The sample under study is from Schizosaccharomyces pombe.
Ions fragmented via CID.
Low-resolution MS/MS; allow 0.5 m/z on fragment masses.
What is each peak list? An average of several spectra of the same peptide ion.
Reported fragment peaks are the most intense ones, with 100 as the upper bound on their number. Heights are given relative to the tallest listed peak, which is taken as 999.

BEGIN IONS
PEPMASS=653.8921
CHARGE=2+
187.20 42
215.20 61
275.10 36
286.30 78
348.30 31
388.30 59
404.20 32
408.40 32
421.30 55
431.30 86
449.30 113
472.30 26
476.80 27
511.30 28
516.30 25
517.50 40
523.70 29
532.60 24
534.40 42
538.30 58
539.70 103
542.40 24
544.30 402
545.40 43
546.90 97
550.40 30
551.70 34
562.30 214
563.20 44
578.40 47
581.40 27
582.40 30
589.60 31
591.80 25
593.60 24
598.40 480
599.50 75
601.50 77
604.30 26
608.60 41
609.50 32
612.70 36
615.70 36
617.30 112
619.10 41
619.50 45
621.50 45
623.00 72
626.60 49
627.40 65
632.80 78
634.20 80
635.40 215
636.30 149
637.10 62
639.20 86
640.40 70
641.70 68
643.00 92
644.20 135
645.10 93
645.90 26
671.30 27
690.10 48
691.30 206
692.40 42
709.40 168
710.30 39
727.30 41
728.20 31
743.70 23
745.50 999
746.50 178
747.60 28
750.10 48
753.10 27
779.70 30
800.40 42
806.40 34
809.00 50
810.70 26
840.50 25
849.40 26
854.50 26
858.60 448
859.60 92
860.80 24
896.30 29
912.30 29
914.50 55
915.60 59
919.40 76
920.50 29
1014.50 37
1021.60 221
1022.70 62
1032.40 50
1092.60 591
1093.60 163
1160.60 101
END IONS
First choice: TIAYLFPILQK
Probability: 0.99
Monoisotopic mass: 1305.7697 Da
Explained intensity: 60%
Cleavages seen: 9 of 10
From protein: ATP-dependent RNA helicase rok1 (rok1, Q09775)
Location: 97-107
Organism: Schizosaccharomyces pombe
Order not fixed by the main ion series: T1-I2
Fragment assignments:
y6 745.50
y9 1092.60
y5 598.40
y7 858.60
b5-H2O 544.30
y8 1021.60
b5 562.30
b6-H2O 691.30
y6 iso1 746.50
b6 709.40
y9 iso1 1093.60
b4 449.30
b10 1160.60
y9++ 546.90
y7 iso1 859.60
b4-H2O 431.30
b3 286.30
y5 iso1 599.50
y8 iso1 1022.70
b2 215.20
y3 388.30
a4 421.30
b5 iso1 563.20
b5-H2O iso1 545.40
a2 187.20
b6-H2O iso1 692.40
b6 iso1 710.30
y2 275.10
b7 806.40
y5-NH3 581.40